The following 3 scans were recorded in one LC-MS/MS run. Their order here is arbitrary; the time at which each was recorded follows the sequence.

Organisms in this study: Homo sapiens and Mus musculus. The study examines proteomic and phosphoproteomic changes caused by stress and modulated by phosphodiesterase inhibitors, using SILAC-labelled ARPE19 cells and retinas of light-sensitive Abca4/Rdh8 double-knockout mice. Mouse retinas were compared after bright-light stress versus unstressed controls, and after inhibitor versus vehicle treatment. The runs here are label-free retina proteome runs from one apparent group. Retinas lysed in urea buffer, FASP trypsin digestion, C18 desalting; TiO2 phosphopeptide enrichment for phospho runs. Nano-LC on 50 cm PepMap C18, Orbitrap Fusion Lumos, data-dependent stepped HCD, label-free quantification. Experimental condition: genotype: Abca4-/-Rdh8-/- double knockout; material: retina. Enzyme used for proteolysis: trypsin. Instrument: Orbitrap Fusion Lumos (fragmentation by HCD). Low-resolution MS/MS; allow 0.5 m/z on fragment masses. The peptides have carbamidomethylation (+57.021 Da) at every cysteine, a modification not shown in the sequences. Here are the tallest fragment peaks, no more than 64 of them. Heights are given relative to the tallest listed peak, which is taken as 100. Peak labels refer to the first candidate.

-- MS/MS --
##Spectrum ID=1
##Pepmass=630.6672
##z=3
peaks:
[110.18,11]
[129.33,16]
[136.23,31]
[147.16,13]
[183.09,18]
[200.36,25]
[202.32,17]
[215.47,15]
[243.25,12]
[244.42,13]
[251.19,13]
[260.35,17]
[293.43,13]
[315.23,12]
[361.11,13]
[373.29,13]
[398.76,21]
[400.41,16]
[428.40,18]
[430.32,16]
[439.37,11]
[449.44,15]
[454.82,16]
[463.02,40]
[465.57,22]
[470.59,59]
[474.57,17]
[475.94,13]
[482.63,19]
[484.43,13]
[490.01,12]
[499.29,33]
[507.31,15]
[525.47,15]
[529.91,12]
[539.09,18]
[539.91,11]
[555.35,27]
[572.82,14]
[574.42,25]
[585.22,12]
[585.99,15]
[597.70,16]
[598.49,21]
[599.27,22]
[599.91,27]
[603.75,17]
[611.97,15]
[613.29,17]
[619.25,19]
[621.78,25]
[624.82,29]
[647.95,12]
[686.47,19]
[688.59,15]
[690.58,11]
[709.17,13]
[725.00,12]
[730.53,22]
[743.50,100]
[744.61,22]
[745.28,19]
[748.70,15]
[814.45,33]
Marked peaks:
- y1, 147.16
- y2, 260.35
- y3, 373.29
- y4, 470.59
- y5, 585.22
- y6, 686.47
- y7, 743.50
- y8, 814.45
- y10²⁺, 507.31
- b7²⁺, 439.37
- b9²⁺, 539.09
- b10²⁺, 574.42
- y9-H2O²⁺, 463.02
- b2 or y2-NH3, 243.25
- precursor-H2O³⁺, 624.82
- imm. Y, 136.23
- y7 M+1, 744.61
Possible identities:
1. EIKDYVEAQAGTDPLLK (99%)
RT: 57.2 min

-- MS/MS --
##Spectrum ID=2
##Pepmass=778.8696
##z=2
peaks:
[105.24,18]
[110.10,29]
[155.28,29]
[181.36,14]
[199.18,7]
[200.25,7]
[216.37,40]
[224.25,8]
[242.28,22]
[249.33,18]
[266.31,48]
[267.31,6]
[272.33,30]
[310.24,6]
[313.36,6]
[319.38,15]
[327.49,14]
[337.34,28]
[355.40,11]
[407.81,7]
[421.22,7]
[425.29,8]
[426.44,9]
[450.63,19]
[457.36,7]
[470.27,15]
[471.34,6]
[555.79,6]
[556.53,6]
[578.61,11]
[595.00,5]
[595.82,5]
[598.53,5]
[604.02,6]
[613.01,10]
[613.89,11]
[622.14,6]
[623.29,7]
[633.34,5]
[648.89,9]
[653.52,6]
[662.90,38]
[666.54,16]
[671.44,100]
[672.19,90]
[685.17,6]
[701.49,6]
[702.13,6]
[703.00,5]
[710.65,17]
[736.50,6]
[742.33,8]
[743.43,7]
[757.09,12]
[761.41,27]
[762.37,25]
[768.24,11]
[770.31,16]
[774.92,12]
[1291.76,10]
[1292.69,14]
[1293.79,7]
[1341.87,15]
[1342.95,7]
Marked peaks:
- y4, 470.27
- y5, 598.53
- y7, 742.33
- y14, 1341.87
- y14²⁺, 671.44
- b2, 216.37
- b3, 313.36
- b5, 457.36
- b13²⁺, 613.01
- b2-NH3, 199.18
- b8-H2O, 710.65
- precursor-H2O²⁺, 770.31
- imm. H, 110.10
- y4 M+1, 471.34
- y14 M+1, 1342.95
Possible identities:
1. SQPGSIASSGSQHTNV (99%)
RT: 34.2 min

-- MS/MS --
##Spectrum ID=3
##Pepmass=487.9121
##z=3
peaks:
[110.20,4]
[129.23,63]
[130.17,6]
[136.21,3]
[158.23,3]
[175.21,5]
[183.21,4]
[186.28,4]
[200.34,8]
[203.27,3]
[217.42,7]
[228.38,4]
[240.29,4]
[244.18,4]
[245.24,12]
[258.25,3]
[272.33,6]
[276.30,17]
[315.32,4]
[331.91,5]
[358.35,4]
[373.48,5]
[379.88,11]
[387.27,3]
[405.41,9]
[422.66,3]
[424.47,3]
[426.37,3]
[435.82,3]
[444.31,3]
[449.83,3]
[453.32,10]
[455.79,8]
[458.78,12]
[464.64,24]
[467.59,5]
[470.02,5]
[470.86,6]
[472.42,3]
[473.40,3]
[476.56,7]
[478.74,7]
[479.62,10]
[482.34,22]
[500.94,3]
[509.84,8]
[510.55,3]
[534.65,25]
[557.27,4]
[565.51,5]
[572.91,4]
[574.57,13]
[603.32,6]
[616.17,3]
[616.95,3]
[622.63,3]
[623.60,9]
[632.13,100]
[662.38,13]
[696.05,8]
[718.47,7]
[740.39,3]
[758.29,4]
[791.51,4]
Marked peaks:
- y1, 175.21
- y2, 276.30
- y3, 405.41
- y5, 662.38
- y6, 791.51
- y7²⁺, 453.32
- y9²⁺, 574.57
- y10²⁺, 632.13
- y11²⁺, 696.05
- b2, 200.34
- b3, 315.32
- b4-H2O, 426.37
- y11³⁺ or b8²⁺, 464.64
- precursor-H2O³⁺, 482.34
Possible identities:
1. AKDELNEKEETR (99%)
RT: 28.2 min